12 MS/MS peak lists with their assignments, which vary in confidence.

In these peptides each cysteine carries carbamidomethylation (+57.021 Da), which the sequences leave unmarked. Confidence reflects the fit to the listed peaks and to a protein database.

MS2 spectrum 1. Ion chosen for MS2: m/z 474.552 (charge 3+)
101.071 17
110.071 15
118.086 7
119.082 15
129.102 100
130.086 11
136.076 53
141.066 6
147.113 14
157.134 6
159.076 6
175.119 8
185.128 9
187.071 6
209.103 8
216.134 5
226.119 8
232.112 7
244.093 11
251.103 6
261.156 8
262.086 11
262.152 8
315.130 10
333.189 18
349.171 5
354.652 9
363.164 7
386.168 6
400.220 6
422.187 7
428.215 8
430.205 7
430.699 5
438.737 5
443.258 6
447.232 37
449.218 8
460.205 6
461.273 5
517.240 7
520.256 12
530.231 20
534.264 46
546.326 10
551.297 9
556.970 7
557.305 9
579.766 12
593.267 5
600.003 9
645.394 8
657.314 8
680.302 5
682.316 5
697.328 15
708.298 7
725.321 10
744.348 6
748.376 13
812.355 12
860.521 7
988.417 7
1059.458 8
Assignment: no confident match

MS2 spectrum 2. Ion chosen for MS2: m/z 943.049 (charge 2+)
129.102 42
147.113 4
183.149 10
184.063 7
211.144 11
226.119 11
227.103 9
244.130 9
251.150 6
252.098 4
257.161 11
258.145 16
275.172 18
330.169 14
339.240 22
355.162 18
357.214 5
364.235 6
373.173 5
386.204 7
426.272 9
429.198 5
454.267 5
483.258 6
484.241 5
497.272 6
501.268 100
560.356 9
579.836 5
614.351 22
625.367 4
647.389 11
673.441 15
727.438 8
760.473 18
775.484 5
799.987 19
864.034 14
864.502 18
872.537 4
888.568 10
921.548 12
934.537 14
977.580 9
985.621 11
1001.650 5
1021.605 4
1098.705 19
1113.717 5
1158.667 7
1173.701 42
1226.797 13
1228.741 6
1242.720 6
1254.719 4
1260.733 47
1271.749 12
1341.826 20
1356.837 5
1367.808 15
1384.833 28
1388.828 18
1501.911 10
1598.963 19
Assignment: (ac)-DKPLKSPVIHLLPEQK via the M+1 peak, probability 99%
Mods: acetylation on the N-terminus
Fragment matches: 147.113 [y1], 275.172 [y2], 501.268 [y4], 614.351 [y5], 727.438 [y6], 864.502 [y7], 977.580 [y8], 1173.701 [y10], 1260.733 [y11], 1388.828 [y12], 1501.911 [y13], 1598.963 [y14], 799.987 [y14(2+)], 864.034 [y15(2+)], 454.267 [b8(2+)], 129.102 [y1-H2O], 257.161 [y2-H2O], 386.204 [y3-H2O], 483.258 [y4-H2O], 484.241 [y4-NH3], 1242.720 [y11-H2O], 258.145 [a2], 183.149 [int PL-CO], 211.144 [int PL], 227.103 [int PE], 251.150 [int IH], 339.240 [int KPL], 355.162 [int PEQ], 364.235 [int IHL], 426.272 [int PLKS], 560.356 [int PVIHL], 673.441 [int PVIHLL]

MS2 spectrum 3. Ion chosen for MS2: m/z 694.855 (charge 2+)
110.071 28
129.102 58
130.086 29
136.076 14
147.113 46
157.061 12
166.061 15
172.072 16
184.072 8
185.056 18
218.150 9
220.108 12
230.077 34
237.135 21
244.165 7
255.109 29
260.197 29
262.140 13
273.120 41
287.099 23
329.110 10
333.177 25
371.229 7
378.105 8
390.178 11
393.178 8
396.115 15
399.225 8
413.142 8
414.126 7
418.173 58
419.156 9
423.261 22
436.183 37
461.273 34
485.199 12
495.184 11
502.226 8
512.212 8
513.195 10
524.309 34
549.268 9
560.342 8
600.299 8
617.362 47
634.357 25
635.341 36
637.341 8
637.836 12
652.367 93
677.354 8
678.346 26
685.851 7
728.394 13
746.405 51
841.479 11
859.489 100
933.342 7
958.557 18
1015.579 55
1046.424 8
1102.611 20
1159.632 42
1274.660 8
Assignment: NN(deam)GSGVLEGVKADK, probability 98%
Mods: deamidation on N2
Fragment matches: 147.113 [y1], 262.140 [y2], 333.177 [y3], 461.273 [y4], 560.342 [y5], 617.362 [y6], 746.405 [y7], 859.489 [y8], 958.557 [y9], 1015.579 [y10], 1102.611 [y11], 1159.632 [y12], 1274.660 [y13], 637.836 [y13(2+)], 230.077 [b2], 287.099 [b3], 129.102 [y1-H2O], 130.086 [y1-NH3], 728.394 [y7-H2O], 841.479 [y8-H2O], 413.142 [b5-H2O], 414.126 [b5-NH3], 512.212 [b6-H2O], 513.195 [b6-NH3], 685.851 [parent-H2O(2+)], 399.225 [int GVLE]

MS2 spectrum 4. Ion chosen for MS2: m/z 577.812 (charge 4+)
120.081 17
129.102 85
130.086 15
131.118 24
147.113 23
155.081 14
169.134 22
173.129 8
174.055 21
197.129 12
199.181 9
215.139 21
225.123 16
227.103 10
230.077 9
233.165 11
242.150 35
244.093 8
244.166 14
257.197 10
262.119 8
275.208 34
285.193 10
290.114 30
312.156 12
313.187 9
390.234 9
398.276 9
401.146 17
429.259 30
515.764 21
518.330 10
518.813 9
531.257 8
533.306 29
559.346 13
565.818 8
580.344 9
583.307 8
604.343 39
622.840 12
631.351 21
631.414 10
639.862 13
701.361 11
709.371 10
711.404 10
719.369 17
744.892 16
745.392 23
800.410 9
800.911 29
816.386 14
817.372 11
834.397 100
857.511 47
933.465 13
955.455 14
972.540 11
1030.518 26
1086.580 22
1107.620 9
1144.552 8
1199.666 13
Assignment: not identified

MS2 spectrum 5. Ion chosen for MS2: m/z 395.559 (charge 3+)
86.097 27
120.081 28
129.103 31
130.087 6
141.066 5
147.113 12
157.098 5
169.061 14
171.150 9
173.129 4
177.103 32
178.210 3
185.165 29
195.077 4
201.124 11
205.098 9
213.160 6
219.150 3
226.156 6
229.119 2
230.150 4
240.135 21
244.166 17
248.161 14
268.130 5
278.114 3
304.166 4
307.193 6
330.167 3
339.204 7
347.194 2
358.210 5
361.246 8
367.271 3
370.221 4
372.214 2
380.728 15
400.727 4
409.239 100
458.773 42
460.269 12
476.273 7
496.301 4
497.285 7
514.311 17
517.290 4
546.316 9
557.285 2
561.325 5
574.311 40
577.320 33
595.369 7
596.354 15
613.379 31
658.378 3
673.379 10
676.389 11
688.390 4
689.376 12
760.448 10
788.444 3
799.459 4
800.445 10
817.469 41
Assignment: (pyro)-EGVVGFVRNPK via the M+1 peak, probability 99%
Mods: cyclisation to pyroglutamate on the N-terminus
Fragment matches: 147.113 [y1], 244.166 [y2], 358.210 [y3], 514.311 [y4], 613.379 [y5], 307.193 [y5(2+)], 760.448 [y6], 380.728 [y6(2+)], 817.469 [y7], 409.239 [y7(2+)], 458.773 [y8(2+)], 339.204 [y9(3+)], 169.061 [b2], 268.130 [b3], 129.103 [y1-H2O], 130.087 [y1-NH3], 226.156 [y2-H2O], 496.301 [y4-H2O], 497.285 [y4-NH3], 596.354 [y5-NH3], 372.214 [y6-NH3(2+)], 800.445 [y7-NH3], 400.727 [y7-NH3(2+)], 141.066 [a2], 240.135 [a3], 157.098 [int GV], 177.103 [int GF-CO], 205.098 [int GF], 304.166 [int VGF], 370.221 [int VRN], 460.269 [int GFVR], 517.290 [int FVRN], 120.081 [F immonium]

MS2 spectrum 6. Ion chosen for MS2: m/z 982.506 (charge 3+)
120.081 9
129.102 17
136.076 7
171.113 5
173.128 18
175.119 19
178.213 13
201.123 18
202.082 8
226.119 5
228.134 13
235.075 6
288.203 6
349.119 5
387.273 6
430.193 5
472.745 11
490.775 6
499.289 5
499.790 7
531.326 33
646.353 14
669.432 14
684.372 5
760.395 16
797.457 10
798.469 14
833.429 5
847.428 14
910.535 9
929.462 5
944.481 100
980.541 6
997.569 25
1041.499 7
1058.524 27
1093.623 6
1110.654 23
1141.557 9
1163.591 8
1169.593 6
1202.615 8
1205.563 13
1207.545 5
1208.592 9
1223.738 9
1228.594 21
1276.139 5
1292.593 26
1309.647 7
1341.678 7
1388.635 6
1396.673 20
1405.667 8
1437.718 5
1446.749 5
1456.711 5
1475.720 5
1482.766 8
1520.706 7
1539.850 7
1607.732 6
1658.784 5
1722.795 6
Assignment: SILNKIEQAILNSDLSM(ox)NPSNDGSVIR via the M+1 peak, probability 85%
Mods: oxidation on M17
Fragment matches: 175.119 [y1], 288.203 [y2], 387.273 [y3], 531.326 [y5], 646.353 [y6], 760.395 [y7], 847.428 [y8], 944.481 [y9], 472.745 [y9(2+)], 1058.524 [y10], 1205.563 [y11], 1292.593 [y12], 1405.667 [y13], 1520.706 [y14], 1607.732 [y15], 201.123 [b2], 669.432 [b6], 798.469 [b7], 997.569 [b9], 499.289 [b9(2+)], 1110.654 [b10], 1223.738 [b11], 1539.850 [b14], 1041.499 [y10-NH3], 1141.557 [y11-CH4SO], 1228.594 [y12-CH4SO], 1341.678 [y13-CH4SO], 1456.711 [y14-CH4SO], 980.541 [b9-NH3], 490.775 [b9-NH3(2+)], 1093.623 [b10-NH3], 173.128 [a2], 202.082 [int NS], 228.134 [int LN], 235.075 [int SM(ox)], 349.119 [int SM(ox)N], 430.193 [int LNSD], 499.790 [b9(2+) iso1]

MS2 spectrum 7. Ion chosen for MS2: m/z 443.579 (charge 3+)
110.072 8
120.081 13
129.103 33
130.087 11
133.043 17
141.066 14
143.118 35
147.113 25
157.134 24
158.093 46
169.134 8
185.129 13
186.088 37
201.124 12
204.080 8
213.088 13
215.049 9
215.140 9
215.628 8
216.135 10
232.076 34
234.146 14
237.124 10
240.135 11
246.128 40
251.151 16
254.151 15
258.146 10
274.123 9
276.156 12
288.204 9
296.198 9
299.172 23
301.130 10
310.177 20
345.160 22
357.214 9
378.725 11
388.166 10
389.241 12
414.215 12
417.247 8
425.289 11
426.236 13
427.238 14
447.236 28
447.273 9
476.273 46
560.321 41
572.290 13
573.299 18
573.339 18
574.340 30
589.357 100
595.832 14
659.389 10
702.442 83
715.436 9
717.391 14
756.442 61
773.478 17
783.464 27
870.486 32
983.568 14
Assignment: IACINPVLHYK via the M+1 peak, probability 99%
Mods: only the fixed ones
Fragment matches: 147.113 [y1], 310.177 [y2], 447.236 [y3], 560.321 [y4], 659.389 [y5], 756.442 [y6], 378.725 [y6(2+)], 870.486 [y7], 983.568 [y8], 185.129 [b2], 345.160 [b3], 572.290 [b5], 129.103 [y1-H2O], 130.087 [y1-NH3], 427.238 [y7-NH3(2+)], 157.134 [a2], 388.166 [int CIN], 414.215 [int LHY], 447.273 [int PVLH], 110.072 [H immonium], 133.043 [C(cam) immonium], 573.299 [b5 iso1]

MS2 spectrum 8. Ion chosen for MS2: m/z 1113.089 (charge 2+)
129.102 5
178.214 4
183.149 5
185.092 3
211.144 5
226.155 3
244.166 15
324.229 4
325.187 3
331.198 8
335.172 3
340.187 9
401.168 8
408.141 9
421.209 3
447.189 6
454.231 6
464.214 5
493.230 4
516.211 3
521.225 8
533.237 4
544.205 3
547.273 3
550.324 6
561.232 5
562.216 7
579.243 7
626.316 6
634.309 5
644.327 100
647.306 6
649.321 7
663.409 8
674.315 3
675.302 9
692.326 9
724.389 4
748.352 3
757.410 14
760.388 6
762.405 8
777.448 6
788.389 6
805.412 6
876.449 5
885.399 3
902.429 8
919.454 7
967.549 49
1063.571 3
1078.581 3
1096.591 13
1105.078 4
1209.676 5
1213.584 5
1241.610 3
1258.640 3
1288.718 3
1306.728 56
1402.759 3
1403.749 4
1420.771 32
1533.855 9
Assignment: no peptide assigned

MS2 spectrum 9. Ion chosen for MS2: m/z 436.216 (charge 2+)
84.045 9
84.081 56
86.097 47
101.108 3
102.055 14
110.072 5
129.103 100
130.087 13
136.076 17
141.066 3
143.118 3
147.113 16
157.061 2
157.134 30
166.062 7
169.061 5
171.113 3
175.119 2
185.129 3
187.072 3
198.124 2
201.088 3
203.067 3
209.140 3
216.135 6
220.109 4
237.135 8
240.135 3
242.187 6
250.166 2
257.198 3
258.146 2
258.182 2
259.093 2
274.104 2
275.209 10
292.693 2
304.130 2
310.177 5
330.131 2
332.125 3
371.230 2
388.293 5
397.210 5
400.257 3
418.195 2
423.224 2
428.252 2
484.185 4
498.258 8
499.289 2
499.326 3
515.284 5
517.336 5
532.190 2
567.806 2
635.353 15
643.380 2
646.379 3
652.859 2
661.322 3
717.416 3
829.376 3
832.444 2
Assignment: not identified

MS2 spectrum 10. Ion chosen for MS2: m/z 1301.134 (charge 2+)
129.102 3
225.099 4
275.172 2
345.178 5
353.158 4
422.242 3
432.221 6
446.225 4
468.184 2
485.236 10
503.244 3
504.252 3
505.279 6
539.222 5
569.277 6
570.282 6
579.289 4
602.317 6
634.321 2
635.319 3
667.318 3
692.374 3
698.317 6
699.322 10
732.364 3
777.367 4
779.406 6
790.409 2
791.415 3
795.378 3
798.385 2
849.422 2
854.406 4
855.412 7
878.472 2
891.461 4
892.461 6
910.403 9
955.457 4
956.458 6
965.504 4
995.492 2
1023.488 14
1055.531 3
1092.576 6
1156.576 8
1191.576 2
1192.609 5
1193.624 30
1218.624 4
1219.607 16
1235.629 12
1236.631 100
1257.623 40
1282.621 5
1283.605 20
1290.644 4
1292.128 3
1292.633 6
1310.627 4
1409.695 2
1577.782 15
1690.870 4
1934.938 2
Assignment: SHQN(deam)AKQDLPAVTEDSVSLFNGNK via the M+1 peak, probability 98%
Mods: deamidation on N4
Fragment matches: 432.221 [y4], 579.289 [y5], 692.374 [y6], 779.406 [y7], 878.472 [y8], 965.504 [y9], 1310.627 [y12], 1409.695 [y13], 1577.782 [y15], 1690.870 [y16], 225.099 [b2], 353.158 [b3], 468.184 [b4], 539.222 [b5], 667.318 [b6], 795.378 [b7], 910.403 [b8], 1023.488 [b9], 1191.576 [b11], 1290.644 [b12], 129.102 [y1-H2O], 777.367 [b7-H2O], 995.492 [a9], 1292.128 [parent-NH3(2+)], 1292.633 [parent-NH3(2+) iso1]

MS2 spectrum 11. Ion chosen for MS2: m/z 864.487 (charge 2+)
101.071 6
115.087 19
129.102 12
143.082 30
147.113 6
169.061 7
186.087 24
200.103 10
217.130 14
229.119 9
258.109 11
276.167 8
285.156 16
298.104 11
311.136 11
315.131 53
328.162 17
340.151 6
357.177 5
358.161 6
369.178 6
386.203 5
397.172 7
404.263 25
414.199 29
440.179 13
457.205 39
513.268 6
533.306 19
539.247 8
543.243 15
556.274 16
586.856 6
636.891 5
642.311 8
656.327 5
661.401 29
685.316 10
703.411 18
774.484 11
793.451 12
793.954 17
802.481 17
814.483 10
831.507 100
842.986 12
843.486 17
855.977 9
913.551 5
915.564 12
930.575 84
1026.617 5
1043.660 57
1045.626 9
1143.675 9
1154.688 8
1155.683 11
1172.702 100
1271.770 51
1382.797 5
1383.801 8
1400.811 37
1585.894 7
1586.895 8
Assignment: (ac)-VGQ(deam)EVEIVGIKETRK, probability 90%
Mods: acetylation on the N-terminus and deamidation on Q3
Fragment matches: 147.113 [y1], 404.263 [y3], 533.306 [y4], 661.401 [y5], 774.484 [y6], 831.507 [y7], 930.575 [y8], 1043.660 [y9], 1172.702 [y10], 586.856 [y10(2+)], 1271.770 [y11], 1400.811 [y12], 129.102 [y1-H2O], 814.483 [y7-NH3], 913.551 [y8-NH3], 1154.688 [y10-H2O], 1155.683 [y10-NH3], 1382.797 [y12-H2O], 855.977 [parent-NH3(2+)], 229.119 [int EV], 340.151 [int Q(deam)EV-H2O], 358.161 [int Q(deam)EV], 1383.801 [y12-H2O iso1]

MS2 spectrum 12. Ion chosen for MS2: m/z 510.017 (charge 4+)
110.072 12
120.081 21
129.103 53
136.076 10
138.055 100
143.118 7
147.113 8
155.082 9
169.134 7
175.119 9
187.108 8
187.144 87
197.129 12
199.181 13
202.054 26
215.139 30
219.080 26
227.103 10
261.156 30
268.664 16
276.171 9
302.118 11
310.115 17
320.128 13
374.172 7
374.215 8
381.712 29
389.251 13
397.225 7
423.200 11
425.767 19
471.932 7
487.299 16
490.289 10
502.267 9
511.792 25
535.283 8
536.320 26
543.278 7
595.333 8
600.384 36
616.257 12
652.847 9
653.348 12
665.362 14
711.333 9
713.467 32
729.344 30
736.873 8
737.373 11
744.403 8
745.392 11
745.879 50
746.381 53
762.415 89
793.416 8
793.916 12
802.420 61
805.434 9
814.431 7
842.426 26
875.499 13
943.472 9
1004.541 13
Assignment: AM(ox)TILGEDGKEIPEFKNK via the M+1 peak, probability 99%
Mods: oxidation on M2
Fragment matches: 147.113 [y1], 261.156 [y2], 389.251 [y3], 536.320 [y4], 268.664 [y4(2+)], 665.362 [y5], 762.415 [y6], 381.712 [y6(2+)], 875.499 [y7], 1004.541 [y8], 595.333 [y10(2+)], 397.225 [y10(3+)], 652.847 [y11(2+)], 745.879 [y13(2+)], 802.420 [y14(2+)], 535.283 [y14(3+)], 219.080 [b2], 320.128 [b3], 129.103 [y1-H2O], 744.403 [y6-H2O], 745.392 [y6-NH3], 736.873 [y13-H2O(2+)], 793.416 [y14-H2O(2+)], 155.082 [b2-CH4SO], 302.118 [b3-H2O], 187.144 [int TI-CO], 197.129 [int TI-H2O], 215.139 [int TI], 227.103 [int PE], 276.171 [int FK], 374.172 [int PEF], 502.267 [int PEFK], 120.081 [F immonium], 653.348 [y11(2+) iso1], 737.373 [y13-H2O(2+) iso1], 746.381 [y13(2+) iso1], 793.916 [y14-H2O(2+) iso1]

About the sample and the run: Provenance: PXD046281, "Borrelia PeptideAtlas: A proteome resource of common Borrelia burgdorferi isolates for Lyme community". Origin (species): Borreliella burgdorferi. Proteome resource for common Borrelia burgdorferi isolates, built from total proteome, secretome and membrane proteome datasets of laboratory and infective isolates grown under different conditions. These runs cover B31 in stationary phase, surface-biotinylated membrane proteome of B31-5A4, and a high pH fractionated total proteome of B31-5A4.